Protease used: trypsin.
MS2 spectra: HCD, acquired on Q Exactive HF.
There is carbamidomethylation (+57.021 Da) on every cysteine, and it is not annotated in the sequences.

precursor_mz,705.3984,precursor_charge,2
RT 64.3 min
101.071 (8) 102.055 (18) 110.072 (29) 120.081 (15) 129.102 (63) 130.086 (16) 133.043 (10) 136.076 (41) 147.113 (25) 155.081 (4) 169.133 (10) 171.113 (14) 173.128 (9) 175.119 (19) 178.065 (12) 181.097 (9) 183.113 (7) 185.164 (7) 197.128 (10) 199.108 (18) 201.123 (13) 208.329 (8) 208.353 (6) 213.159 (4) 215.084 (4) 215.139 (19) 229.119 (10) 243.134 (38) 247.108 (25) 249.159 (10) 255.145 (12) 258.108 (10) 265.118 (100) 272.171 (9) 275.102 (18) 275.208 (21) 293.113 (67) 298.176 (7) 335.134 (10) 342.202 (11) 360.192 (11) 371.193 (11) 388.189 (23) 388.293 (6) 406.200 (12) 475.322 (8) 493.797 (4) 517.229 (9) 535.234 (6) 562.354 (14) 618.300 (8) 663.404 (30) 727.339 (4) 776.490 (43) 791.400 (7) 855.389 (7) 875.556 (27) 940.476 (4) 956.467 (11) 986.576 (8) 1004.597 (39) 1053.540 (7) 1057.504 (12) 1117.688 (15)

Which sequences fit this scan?
1. EYIEVITSSIKK (prob. 99%)

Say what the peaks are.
{"y1": 147.113, "y2": 275.208, "y3": 388.293, "y4": 475.322, "y5": 562.354, "y6": 663.404, "y7": 776.490, "y8": 875.556, "y9": 1004.597, "y10": 1117.688, "b2": 293.113, "b3": 406.200, "b4": 535.234, "y1-H2O": 129.102, "y1-NH3": 130.086, "y9-H2O": 986.576, "y9-H2O^2": 493.797, "b2-H2O": 275.102, "b3-H2O": 388.189, "b4-H2O": 517.229, "a1": 102.055, "a2": 265.118, "internal-SI-CO": 173.128, "internal-SI-H2O": 183.113, "internal-VI-CO": 185.164, "internal-IT-H2O": 197.128, "internal-SI": 201.123, "internal-VI": 213.159, "internal-IT": 215.139, "internal-EV": 229.119, "internal-IE": 243.134, "internal-IEV": 342.202, "immonium Y": 136.076}